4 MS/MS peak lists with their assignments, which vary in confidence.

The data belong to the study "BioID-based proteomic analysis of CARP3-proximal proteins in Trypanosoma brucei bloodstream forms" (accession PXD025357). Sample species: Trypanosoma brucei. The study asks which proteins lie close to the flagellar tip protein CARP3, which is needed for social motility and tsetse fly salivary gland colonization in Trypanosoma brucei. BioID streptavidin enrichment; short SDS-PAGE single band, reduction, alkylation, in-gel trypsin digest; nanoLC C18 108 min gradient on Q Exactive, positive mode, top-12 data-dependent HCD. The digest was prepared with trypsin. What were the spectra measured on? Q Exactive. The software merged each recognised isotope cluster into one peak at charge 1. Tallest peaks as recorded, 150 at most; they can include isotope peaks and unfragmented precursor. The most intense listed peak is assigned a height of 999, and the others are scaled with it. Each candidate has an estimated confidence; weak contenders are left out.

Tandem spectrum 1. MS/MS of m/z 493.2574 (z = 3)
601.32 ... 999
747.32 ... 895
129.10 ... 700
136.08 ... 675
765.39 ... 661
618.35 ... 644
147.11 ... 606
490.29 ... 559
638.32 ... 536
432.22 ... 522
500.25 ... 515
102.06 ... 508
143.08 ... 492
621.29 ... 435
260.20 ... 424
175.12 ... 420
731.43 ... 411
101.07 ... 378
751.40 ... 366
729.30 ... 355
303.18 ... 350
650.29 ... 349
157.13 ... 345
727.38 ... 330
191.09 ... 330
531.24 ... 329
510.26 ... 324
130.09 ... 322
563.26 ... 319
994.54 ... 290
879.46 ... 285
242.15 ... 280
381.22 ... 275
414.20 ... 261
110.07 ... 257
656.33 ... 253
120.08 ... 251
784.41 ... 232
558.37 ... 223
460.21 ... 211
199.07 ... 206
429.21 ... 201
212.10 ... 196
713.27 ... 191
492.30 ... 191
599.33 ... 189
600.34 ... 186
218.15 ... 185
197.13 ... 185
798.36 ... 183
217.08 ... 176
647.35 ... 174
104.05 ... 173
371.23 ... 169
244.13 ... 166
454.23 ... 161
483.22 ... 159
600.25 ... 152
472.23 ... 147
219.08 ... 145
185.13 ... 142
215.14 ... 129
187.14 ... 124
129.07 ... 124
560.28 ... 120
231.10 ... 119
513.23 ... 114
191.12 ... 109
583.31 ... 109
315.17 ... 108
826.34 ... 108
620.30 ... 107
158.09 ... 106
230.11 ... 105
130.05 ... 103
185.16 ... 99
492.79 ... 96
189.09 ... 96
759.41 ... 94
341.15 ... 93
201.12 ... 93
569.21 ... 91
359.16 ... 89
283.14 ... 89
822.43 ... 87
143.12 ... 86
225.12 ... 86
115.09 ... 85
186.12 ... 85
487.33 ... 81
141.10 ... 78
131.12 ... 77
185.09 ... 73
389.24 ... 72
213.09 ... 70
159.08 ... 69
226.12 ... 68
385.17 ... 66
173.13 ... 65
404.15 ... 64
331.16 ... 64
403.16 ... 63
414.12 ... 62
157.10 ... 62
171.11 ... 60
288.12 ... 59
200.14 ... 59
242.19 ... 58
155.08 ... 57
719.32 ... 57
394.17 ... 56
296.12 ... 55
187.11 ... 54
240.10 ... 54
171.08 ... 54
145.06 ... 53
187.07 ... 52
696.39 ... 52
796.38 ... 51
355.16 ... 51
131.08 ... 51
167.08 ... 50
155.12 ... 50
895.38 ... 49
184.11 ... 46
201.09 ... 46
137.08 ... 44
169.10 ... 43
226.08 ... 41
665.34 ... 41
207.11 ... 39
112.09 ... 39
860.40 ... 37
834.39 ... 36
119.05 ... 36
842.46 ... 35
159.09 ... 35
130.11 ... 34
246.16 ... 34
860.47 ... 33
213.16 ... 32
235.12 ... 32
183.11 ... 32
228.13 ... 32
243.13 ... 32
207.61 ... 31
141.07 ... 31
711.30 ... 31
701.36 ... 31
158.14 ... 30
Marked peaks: none made
Proposed peptide: no reliable match

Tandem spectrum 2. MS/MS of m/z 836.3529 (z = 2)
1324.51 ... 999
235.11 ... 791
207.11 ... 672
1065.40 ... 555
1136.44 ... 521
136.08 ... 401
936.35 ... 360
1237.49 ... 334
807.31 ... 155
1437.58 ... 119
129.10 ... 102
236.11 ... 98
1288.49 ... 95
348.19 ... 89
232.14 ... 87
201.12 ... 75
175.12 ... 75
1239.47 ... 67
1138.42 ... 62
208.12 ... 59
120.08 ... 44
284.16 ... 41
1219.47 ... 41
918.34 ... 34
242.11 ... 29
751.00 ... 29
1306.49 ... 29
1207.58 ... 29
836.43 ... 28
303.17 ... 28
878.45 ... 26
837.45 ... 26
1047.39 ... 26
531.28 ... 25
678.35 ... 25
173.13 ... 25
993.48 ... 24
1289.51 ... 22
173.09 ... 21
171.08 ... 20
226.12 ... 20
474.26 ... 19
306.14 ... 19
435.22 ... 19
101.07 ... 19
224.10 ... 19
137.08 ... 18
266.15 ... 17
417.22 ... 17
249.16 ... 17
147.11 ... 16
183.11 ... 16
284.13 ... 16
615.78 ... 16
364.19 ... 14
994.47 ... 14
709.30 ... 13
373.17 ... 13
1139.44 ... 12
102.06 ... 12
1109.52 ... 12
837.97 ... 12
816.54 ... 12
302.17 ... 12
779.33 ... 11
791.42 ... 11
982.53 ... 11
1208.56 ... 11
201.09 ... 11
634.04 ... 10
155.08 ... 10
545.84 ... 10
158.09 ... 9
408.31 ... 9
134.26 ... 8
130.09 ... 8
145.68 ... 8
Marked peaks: none made
Proposed peptide: none found

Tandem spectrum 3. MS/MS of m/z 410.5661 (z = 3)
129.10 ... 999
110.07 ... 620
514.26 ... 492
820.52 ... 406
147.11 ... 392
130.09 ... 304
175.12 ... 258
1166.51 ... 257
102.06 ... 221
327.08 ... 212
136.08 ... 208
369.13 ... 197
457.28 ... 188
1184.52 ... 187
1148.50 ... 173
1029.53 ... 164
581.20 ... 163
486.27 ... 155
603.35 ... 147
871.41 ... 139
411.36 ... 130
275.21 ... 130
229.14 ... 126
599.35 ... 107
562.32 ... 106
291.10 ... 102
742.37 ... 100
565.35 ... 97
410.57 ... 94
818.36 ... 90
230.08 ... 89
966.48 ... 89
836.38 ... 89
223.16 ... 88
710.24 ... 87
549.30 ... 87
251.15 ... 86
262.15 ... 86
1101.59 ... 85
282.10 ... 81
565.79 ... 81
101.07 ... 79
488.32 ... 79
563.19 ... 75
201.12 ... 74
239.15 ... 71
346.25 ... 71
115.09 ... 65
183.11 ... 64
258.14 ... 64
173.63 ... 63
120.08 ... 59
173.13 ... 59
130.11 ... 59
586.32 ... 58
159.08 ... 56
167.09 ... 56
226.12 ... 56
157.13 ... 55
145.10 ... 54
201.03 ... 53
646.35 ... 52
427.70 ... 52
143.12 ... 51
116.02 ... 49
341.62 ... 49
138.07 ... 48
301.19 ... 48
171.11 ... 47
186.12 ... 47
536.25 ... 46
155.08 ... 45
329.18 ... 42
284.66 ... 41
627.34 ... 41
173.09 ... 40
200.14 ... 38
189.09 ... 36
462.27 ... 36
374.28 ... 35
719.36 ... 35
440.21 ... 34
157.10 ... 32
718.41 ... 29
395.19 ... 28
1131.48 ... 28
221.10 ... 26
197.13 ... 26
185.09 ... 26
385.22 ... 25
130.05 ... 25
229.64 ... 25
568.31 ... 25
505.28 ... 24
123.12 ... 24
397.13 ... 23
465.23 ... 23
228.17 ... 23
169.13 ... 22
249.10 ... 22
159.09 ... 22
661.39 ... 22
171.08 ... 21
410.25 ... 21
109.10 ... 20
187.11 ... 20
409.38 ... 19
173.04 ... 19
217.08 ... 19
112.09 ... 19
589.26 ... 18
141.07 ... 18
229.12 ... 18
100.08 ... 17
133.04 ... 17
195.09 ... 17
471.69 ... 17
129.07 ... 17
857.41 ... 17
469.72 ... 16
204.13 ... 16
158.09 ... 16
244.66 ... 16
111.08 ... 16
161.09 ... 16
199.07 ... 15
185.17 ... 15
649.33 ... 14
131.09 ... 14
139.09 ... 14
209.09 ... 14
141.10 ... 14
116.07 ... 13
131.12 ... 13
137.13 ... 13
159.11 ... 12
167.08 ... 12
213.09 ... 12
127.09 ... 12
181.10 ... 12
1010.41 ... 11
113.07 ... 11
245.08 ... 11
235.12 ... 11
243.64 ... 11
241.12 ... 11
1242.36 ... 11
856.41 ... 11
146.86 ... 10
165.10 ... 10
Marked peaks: none made
Proposed peptide: unknown

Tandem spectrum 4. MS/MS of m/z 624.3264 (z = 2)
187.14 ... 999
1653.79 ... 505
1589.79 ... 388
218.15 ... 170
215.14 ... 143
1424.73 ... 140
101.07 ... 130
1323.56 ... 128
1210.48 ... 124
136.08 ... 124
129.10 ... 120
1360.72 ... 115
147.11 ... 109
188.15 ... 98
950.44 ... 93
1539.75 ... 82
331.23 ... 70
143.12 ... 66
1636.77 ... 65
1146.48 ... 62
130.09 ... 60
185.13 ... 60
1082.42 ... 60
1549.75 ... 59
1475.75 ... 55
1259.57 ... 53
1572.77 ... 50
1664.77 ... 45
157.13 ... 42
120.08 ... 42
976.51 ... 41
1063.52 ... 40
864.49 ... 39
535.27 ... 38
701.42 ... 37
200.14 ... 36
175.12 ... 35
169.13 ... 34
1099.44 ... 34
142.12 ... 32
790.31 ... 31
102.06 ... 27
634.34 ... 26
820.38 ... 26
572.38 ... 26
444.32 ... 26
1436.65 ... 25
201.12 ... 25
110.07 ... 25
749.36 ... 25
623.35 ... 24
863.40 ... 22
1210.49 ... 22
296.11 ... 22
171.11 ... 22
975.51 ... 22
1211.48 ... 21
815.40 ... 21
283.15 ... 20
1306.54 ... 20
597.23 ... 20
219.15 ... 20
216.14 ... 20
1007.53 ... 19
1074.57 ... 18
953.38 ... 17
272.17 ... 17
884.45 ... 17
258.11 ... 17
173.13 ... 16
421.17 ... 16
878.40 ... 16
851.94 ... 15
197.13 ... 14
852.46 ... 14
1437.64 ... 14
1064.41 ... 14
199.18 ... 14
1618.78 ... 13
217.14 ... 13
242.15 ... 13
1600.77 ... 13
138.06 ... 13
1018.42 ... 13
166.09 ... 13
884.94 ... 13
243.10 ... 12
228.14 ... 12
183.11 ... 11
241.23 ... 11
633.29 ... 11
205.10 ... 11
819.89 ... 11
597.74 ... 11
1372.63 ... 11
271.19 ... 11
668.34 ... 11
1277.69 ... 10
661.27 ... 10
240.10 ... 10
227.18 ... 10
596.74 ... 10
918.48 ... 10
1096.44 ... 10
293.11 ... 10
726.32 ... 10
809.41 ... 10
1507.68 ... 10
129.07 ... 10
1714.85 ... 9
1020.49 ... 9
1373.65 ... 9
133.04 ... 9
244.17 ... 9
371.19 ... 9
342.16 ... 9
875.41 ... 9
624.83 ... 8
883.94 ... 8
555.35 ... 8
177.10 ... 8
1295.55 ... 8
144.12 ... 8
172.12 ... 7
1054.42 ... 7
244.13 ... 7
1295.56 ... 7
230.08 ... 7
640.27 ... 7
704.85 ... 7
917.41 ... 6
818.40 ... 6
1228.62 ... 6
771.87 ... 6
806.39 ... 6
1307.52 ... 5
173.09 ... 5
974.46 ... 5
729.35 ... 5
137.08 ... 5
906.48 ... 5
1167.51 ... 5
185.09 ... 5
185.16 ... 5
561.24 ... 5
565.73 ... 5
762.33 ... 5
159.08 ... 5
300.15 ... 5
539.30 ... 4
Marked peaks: y1 +R at 175.12 | y4 +SC[+57.0215]L at 535.27 | y5 +V at 634.34 | y6 +D at 749.36 | y7 +N at 863.40 | y8 +S at 950.44 | y9 +L at 1063.52 | b2 +AL at 185.13 | a2 at 157.13 | Imm-C(cam) at 133.04
Proposed peptide: ALLSNDVSC[+57.0215]LR
Confidence: 85%
Lower-ranked matches: none